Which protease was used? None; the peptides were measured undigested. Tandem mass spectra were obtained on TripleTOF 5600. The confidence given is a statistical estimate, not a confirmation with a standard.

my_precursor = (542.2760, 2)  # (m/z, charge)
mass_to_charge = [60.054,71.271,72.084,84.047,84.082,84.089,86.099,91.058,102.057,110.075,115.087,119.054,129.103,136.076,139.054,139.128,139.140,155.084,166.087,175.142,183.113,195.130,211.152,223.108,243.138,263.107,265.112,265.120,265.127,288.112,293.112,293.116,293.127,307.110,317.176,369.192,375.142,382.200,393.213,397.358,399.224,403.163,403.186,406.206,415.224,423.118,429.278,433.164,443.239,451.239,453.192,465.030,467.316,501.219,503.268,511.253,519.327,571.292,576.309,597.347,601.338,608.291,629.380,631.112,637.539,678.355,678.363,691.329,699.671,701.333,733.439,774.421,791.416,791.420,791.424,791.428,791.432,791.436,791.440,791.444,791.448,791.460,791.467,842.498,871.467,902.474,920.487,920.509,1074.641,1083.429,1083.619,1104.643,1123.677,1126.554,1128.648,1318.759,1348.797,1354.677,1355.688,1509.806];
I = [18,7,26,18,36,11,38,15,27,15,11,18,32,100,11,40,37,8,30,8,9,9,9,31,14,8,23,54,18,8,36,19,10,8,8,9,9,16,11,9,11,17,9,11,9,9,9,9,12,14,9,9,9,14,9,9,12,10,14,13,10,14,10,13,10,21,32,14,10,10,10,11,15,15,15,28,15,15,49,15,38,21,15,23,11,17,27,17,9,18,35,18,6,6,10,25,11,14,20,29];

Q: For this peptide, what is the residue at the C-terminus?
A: Phenylalanine [F].

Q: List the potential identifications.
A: {"YELERVAGF": "99%"}

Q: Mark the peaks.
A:
immonium L/I	86.099
immonium Y	136.076
y1	166.087
y2	223.108
a2	265.120
b2	293.112
y4	393.213
y6	678.355
b5	691.329
y7-17	774.421
y7	791.440
y8-18	902.474
y8	920.487

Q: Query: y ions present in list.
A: y1, y2, y4, y6, y7 and y8.

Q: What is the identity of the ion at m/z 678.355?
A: What appears at m/z 678.355 is y6, namely the last 6 residues (ERVAGF), charge 1+.

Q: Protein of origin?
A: 2-(3-amino-3-carboxypropyl)histidine synthase subunit 2 (DPH2, Q9BQC3), residues 33 to 41.

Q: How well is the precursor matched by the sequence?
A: The m/z calculates to 542.2771, so the error is -2.0 ppm.